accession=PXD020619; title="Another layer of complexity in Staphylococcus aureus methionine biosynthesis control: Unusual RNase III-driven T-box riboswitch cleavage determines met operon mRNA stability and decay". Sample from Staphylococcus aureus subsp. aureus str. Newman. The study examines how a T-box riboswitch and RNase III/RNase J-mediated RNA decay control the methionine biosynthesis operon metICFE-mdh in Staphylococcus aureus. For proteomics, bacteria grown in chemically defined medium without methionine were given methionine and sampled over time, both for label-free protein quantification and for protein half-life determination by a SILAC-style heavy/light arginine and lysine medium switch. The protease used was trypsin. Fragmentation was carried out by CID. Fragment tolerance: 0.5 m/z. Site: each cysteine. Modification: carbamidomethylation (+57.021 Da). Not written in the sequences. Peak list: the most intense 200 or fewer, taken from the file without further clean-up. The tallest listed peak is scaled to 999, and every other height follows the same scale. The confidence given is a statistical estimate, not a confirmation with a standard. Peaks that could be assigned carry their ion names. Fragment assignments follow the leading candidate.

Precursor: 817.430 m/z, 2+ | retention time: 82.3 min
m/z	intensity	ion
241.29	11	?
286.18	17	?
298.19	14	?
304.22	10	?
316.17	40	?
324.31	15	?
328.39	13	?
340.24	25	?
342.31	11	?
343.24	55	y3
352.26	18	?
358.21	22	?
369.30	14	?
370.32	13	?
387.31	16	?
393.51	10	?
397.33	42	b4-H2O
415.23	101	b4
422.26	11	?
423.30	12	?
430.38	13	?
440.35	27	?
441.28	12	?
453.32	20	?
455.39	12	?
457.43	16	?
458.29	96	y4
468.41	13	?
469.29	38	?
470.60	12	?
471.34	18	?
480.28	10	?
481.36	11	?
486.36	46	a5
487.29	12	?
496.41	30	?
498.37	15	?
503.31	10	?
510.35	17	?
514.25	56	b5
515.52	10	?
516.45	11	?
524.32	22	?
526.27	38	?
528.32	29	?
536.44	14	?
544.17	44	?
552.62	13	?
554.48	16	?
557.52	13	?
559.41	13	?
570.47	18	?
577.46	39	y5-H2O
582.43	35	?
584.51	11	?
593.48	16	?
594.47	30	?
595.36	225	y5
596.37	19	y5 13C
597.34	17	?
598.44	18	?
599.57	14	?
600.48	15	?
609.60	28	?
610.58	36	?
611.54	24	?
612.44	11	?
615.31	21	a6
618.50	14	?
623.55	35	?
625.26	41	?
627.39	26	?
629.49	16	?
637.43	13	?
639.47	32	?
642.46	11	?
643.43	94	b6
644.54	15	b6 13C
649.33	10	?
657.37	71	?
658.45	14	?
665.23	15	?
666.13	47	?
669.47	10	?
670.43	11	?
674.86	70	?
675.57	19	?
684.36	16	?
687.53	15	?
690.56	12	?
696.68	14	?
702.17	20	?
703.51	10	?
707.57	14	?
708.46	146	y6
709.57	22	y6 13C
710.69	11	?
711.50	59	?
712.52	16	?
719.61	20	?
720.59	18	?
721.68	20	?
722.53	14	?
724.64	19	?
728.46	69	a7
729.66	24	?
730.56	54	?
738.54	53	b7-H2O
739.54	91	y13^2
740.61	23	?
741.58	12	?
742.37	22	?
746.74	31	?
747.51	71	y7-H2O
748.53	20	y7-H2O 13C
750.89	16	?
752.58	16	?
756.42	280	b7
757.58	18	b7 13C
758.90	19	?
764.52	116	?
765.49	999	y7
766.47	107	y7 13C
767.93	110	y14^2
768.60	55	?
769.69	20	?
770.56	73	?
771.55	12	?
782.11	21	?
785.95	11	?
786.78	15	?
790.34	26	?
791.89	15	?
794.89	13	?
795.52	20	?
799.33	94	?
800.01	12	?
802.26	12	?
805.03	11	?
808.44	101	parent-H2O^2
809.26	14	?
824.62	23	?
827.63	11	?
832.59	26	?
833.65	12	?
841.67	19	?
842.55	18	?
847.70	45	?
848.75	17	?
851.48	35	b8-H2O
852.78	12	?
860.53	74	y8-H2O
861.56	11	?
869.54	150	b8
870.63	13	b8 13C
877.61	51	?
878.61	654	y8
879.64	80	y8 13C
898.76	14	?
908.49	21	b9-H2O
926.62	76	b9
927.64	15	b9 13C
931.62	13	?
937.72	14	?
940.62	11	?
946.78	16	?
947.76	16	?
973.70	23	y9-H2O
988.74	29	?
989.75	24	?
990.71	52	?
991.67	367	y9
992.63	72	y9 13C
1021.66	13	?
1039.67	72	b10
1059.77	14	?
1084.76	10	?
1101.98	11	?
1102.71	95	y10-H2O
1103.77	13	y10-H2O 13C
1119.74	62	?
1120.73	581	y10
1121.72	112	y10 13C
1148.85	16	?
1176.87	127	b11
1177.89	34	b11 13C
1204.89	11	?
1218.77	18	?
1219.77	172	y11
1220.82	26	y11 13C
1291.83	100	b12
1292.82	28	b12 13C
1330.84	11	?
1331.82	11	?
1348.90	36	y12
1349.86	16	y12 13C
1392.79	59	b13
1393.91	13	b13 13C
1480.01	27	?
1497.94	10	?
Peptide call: VGEEVEIIGLHDTSK(+8.01) (0.99)
Mods: a heavy SILAC label on K15; Elemental formula: C64[13C]6H116N16[15N]2O26; Matched intensity: 65%; Source protein: Elongation factor Tu (tuf, A6QEK0); Measured neutral mass: 1632.845 Da; Residues whose order the peaks leave open: S14-K15